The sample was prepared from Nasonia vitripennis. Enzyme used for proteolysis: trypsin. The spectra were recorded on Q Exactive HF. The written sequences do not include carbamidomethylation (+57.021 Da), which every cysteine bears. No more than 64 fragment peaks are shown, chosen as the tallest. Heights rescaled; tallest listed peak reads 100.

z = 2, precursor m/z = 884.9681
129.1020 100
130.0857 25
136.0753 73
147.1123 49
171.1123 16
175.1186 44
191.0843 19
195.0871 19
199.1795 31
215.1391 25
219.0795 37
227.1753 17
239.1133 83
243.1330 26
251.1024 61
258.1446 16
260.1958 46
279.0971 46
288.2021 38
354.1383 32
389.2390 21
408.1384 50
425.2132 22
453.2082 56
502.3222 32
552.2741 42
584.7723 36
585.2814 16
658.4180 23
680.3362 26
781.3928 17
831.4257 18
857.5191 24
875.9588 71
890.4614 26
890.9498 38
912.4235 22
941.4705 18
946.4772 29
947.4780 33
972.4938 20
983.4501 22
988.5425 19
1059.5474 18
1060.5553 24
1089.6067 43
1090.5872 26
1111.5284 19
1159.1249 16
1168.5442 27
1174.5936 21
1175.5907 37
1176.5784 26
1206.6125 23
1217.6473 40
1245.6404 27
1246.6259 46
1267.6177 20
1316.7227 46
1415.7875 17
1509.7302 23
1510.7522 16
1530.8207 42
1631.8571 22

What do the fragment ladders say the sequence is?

For the precursor at m/z 884.9681 in charge state 2+, the neutral mass is 1767.922 Da.

y series, read from the C-terminus, beginning at water plus a proton (19.018):
y1 147.1123: +128.0945 = K
y2 260.1958: +113.0835 = L/I
y3 389.2390: +129.0432 = E
y4 502.3222: +113.0832 = L/I
y ion 658.4180: +156.0958 = a gap that fits R, or G + V (order open)
y ion 857.5191: +199.1011 = a gap that fits A + Q (order open)
y ion 988.5425: +131.0234 = M
y ion 1089.6067: +101.0642 = T
y ion 1217.6473: +128.0406 = Q
y ion 1316.7227: +99.0754 = V
y ion 1415.7875: +99.0648 = V
y ion 1530.8207: +115.0332 = D
y ion 1631.8571: +101.0364 = T
Gap from the last y ion to MH+: 137.07 = H

b ions: N-terminus first, starting mass one proton (1.007):
b2 239.1133: +238.1060 = a gap that fits H + T (order open)
b3 354.1383: +115.0250 = D
b4 453.2082: +99.0699 = V
b5 552.2741: +99.0659 = V
b6 680.3362: +128.0621 = Q
b7 781.3928: +101.0566 = T
b8 912.4235: +131.0307 = M
b9 983.4501: +71.0266 = A
b10 1111.5284: +128.0783 = Q
b11 1168.5442: +57.0158 = G
b12 1267.6177: +99.0735 = V
b14 1509.7302: +242.1125 = a gap that fits E + L/I, or N + Q (order open)
Remaining mass between the last b ion and MH+ - H2O: 241.19 = a gap that fits K + L/I (order open)

The match is the peptide HTDVVQTMAQGVLELK. Its calculated mass is 1767.919 Da. These steps cannot tell L from I.

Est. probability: 0.99
Fragment ions:
y1-18	129.1020
y1-17	130.0857
y1	147.1123
int LE-28	215.1391
b2	239.1133
int LE	243.1330
y2	260.1958
b3	354.1383
y3	389.2390
a4	425.2132
b4	453.2082
y4	502.3222
b5	552.2741
b11^2	584.7723
y6	658.4180
b6	680.3362
b7	781.3928
y8	857.5191
prec-18^2	875.9588
b8	912.4235
b9	983.4501
y9	988.5425
y10	1089.6067
b10	1111.5284
b11	1168.5442
y11	1217.6473
b12	1267.6177
y12	1316.7227
y13	1415.7875
b14	1509.7302
y14	1530.8207
y15	1631.8571